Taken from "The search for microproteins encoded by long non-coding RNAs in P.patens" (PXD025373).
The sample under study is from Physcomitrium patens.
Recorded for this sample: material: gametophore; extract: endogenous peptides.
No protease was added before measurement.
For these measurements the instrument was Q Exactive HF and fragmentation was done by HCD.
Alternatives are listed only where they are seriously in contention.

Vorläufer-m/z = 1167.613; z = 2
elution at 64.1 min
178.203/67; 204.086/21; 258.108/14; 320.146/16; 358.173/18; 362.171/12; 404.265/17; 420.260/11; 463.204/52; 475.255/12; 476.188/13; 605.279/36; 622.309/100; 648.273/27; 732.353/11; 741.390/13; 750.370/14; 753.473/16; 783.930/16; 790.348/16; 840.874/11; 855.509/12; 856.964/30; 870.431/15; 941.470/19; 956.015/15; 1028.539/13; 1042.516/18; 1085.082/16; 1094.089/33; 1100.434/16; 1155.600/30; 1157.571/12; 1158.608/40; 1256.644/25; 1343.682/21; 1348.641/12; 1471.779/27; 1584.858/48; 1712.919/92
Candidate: [+42.0106]-GVTREGVEATLTSKLQPTYLE
Confidence: 0.99
Bond coverage: 12 of 20 | Organism: Physcomitrium patens | Neutral mass: 2333.211 Da | Order not fixed by the main ion series: G1-V7, P17-T18, Y19-L20
Interpreted peaks:
622.309: y5
750.370: y6 +Q
741.390: b7
870.431: b8 +E
941.470: b9 +A
1042.516: b10 +T
1155.600: b11 +L
1256.644: b12 +T
1343.682: b13 +S
1471.779: b14 +K
1584.858: b15 +L
1712.919: b16 +Q
856.964: b16²⁺
956.015: b18²⁺ +PT
1094.089: b20²⁺ +YL
732.353: y6-H2O
783.930: b15-H2O²⁺
1028.539: b19-H2O²⁺
1085.082: b20-H2O²⁺
1158.608: prec-H2O²⁺
362.171: int PTY
475.255: int PTYL